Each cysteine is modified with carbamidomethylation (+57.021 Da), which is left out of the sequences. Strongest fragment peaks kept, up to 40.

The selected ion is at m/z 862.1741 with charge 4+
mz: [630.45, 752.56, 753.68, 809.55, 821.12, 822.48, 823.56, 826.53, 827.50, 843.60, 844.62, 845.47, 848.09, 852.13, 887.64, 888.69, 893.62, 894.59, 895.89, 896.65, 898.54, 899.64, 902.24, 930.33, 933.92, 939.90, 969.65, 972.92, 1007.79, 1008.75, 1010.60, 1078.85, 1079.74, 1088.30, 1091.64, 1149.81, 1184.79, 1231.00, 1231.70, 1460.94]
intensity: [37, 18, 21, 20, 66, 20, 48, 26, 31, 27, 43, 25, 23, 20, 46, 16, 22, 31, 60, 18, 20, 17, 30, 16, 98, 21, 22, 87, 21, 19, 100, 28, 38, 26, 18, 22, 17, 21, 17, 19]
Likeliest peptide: NHLAISEHSAEHGNVYVDGSGIGDVGSIVLNER
Confidence: 90%
Modified residues: none; Formula: C146H229N45O52; Explained intensity: 44%; From protein: Metallo-beta-lactamase superfamily protein (TS59_0332, A0AAE2EJF7); Protein positions: 421-453; Observed mass: 3444.667 Da
Annotated peaks:
  1010.60 b_30^3
  972.92 b_29^3
  821.12 b_24^3
  887.64 y_8
  630.45 y_5
  894.59 y_26^3
  902.24 b_27^3 or b_8
  1088.30 b_21^2
  969.65 y_9-NH3
  1231.00 b_24^2
  939.90 b_28^3
  1091.64 b_32^3
  1184.79 y_23-H2O^2
  930.33 b_17^2
  888.69 y_8+i

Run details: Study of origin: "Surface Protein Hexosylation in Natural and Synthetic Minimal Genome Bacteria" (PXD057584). The study covers Mycoplasmoides genitalium G37 and Mycoplasma mycoides subsp. capri str. GM12. Digestion was done with trypsin. Instrument used: LTQ Orbitrap Velos Pro. Fragment masses are of low resolution, good to about 0.5 m/z.